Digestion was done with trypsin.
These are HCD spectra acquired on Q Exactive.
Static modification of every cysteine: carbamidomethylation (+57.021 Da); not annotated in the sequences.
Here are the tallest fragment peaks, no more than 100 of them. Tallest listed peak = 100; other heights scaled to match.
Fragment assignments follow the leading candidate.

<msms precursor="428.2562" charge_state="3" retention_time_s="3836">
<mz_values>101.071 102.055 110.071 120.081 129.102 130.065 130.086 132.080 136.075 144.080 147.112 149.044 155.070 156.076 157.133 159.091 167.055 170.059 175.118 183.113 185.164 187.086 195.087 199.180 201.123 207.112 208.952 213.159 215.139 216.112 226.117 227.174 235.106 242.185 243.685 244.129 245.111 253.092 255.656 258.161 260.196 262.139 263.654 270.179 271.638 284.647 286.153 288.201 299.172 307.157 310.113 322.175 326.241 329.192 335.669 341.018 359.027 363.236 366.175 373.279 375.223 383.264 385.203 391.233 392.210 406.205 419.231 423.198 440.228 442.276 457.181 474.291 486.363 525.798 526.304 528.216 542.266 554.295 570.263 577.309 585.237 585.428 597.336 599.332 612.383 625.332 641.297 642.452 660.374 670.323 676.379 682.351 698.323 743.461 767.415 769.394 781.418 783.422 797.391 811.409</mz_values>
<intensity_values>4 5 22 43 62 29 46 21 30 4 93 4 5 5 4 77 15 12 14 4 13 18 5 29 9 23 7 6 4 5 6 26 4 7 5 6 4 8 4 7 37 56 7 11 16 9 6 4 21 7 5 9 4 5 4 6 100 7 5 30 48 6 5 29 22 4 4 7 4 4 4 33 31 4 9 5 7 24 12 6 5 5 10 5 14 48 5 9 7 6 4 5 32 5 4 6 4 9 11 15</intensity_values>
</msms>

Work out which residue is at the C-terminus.
Lysine (K).

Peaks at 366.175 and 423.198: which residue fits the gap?
The gap is 57.023, which matches glycine (G), residue mass 57.021.

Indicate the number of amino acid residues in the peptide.
Length: 12 residues.

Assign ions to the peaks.
H immonium (110.071), F immonium (120.081), y1-18 (129.102), y1-17 (130.086), y1 (147.112), a2 (201.123), y2-18 (242.185), y4^2 (243.685), y2 (260.196), int GVI (270.179), int DHG (310.113), int VIL (326.241), b3 (366.175), y3 (373.279), int GVIL (383.264), b4 (423.198), int DHGF (457.181), y4 (486.363), a5 (542.266), b5 (570.263), y5 (585.428), b6 (641.297), y6 (642.452), a7 (670.323), b7 (698.323), a8 (769.394), b8 (797.391)

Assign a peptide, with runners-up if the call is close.
LDHGFAGVILIK
ID confidence: 99%
Close rivals: -

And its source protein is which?
F-actin-capping protein subunit beta (CAPZB, P47756), residues 124 to 135.

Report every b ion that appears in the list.
b3, b4, b5, b6, b7 and b8.

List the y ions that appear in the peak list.
y1, y2, y3, y4, y5 and y6.